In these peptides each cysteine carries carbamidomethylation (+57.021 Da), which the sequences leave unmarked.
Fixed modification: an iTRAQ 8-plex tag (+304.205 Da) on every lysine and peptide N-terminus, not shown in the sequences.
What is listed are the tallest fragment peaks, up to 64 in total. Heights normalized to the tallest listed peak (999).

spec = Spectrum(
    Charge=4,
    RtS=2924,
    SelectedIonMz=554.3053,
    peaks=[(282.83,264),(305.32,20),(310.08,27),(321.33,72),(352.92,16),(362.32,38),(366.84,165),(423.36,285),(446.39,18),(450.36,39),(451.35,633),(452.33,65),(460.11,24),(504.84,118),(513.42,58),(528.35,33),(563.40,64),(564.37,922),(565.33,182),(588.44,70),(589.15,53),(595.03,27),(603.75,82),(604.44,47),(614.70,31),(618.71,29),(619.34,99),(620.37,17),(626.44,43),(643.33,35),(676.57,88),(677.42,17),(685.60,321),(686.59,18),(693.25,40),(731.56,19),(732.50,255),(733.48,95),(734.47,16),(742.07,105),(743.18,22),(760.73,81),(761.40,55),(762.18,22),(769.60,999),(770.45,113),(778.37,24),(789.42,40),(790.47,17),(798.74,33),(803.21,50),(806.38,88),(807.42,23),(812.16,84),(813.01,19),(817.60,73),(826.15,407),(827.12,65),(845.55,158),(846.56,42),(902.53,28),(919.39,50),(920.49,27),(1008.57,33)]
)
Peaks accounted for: {"y2^2+": 282.83, "b1": 362.32, "b4^2+": 366.84, "b5^2+": 423.36, "y1": 451.35, "y1 13C": 452.33, "b6^2+": 504.84, "y2": 564.37, "y2 13C": 565.33, "y8^2+": 603.75, "b3": 619.34, "b3 13C": 620.37, "b8^2+": 626.44, "y9-18^2+": 676.57, "y9^2+": 685.60, "b4": 732.50, "b4 13C": 733.48, "y10^2+": 742.07, "b11^2+": 769.60, "b12^2+": 826.15, "b5": 845.55, "b5 13C": 846.56, "b6": 1008.57}
Proposed sequence: GPCIIYNEDNGIIK, probability 99%
Modifications: only the fixed ones
Monoisotopic mass: 2213.1976 Da
Matched intensity: 76%
Order not shown by the fragments: P2-C3, N7-E8, D9-G11

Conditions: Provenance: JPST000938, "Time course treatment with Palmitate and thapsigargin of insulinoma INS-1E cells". The sample originates from Rattus rattus. Experimental condition: material: INS-1E insulinoma cells; strain: INS-1E. The protein sample was treated with trypsin for digestion. Fragment spectra were generated by CID and measured on LTQ Orbitrap Velos. Fragments were measured at unit resolution, so match them within 0.5 m/z.